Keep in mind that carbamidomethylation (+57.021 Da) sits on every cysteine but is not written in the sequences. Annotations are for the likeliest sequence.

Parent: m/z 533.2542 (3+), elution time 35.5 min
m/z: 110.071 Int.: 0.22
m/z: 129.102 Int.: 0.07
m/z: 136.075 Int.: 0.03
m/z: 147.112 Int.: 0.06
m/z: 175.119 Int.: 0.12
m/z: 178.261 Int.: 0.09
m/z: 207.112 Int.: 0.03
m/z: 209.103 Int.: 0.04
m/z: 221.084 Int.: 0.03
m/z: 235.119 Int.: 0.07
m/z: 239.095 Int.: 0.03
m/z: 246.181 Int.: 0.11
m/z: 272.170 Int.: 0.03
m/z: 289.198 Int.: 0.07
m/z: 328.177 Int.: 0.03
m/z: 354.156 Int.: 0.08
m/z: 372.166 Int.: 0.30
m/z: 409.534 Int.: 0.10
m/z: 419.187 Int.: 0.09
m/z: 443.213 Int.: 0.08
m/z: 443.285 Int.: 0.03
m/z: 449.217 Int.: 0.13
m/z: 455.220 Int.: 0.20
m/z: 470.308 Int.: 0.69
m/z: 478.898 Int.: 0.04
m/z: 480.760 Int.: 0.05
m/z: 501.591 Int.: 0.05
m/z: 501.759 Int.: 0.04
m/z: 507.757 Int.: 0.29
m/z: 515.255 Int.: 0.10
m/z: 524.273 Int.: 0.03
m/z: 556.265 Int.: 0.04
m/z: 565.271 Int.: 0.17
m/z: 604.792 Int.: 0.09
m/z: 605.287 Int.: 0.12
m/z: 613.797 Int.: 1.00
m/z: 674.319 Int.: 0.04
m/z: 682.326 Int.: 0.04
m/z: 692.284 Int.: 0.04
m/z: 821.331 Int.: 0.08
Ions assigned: 175.12 -> y1, 272.17 -> y2, 507.76 -> y10++, 565.27 -> y11++, 613.80 -> y12++, 409.53 -> y12+++, 682.33 -> y13++, 455.22 -> y13+++, 478.90 -> y14+++, 372.17 -> b3, 556.27 -> y11-H2O++, 604.79 -> y12-H2O++, 605.29 -> y12-NH3++, 354.16 -> b3-H2O, 207.11 -> a2, 209.10 -> internal-AH, 235.12 -> internal-HP, 110.07 -> H immonium, 136.08 -> Y immonium
Putative IDs: {"YAHPN(deam)GNAGSAERPR": "probable, 90%"}
Formula: C66H100N24O23
Theoretical neutral mass: 1596.7393 Da
Mass error: +0.9 ppm
Matched intensity: 61%
Bonds covered: 7 of 14
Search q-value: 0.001
Protein: Protein TAX4 (TAX4, P47030)
Protein positions: 36-50
Organism: Saccharomyces cerevisiae

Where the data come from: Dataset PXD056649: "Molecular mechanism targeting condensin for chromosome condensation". The sample was taken from Saccharomyces cerevisiae. Conditions of this sample: material: recombinant full-length Sgo1 with condensin holo-complex; treatment: BS3 crosslinking; extract: gel band, GluC then trypsin digest. Protein cleavage by trypsin. Measurements were performed with Orbitrap Fusion Lumos as the instrument.